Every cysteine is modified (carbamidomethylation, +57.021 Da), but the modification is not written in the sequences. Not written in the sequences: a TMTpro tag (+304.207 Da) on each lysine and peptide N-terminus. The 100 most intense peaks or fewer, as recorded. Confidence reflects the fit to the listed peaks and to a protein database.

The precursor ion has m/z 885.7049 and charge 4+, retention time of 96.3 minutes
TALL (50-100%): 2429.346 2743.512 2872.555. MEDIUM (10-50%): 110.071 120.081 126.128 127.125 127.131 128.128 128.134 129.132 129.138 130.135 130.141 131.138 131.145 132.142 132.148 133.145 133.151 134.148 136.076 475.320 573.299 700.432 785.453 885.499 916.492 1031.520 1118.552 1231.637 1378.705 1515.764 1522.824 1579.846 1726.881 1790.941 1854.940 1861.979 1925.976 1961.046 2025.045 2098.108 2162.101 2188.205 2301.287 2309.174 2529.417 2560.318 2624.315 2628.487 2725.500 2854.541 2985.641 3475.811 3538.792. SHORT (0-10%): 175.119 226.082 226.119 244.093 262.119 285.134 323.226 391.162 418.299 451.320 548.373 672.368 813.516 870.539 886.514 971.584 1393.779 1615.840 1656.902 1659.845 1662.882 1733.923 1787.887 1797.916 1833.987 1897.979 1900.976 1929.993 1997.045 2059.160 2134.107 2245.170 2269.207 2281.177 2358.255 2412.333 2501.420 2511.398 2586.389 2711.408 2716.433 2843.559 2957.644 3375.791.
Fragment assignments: 110.071 (imm(H)), 120.081 (imm(F)), 126.128 (reporter ion), 127.125 (reporter ion), 127.131 (reporter ion), 128.128 (reporter ion), 128.134 (reporter ion), 129.132 (reporter ion), 129.138 (reporter ion), 130.135 (reporter ion), 130.141 (reporter ion), 131.138 (reporter ion), 131.145 (reporter ion), 132.142 (reporter ion), 132.148 (reporter ion), 133.145 (reporter ion), 133.151 (reporter ion), 134.148 (reporter ion), 136.076 (imm(Y)), 175.119 (y1), 418.299 (b1), 573.299 (y5), 672.368 (y6), 785.453 (y7), 916.492 (y8), 1031.520 (y9), 1118.552 (y10), 1231.637 (y11), 1378.705 (y12), 1393.779 (b9), 1515.764 (y13), 1522.824 (b10), 1579.846 (b11), 1662.882 (b12-CH4SO), 1726.881 (b12), 1733.923 (b13-CH4SO), 1790.941 (b14-CH4SO), 1797.916 (b13), 1854.940 (b14), 1861.979 (b15-CH4SO), 1897.979 (a15), 1925.976 (b15), 1961.046 (b16-CH4SO), 1997.045 (a16), 2025.045 (b16), 2098.108 (b17-CH4SO), 2134.107 (a17), 2162.101 (b17), 2245.170 (b18-CH4SO), 2281.177 (a18), 2309.174 (b18), 2358.255 (b19-CH4SO), 2560.318 (b21-CH4SO), 2624.315 (b21)
Peptide call: IPDRPYSLFEGM[Oxidation]AGAVHFLSDMLVPETAR
Match confidence: 99%
Mods: oxidation on M12; Molecular formula: C153[13C]7H248N38[15N]2O46S2; Matched intensity: 58%; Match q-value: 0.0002; Measured neutral mass: 3538.790 Da; Order not shown by the fragments: P2-F9, P25-A28

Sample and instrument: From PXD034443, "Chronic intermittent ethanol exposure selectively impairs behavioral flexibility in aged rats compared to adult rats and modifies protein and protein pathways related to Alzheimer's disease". The sample was sourced from Rattus norvegicus. Experimental condition: material: hippocampus; time: young adult (8 weeks old at start); tmt mix: ethanol gavage and water gavage rats; fraction: 10. Proteolysis: trypsin. Note that the instrument was Q Exactive HF.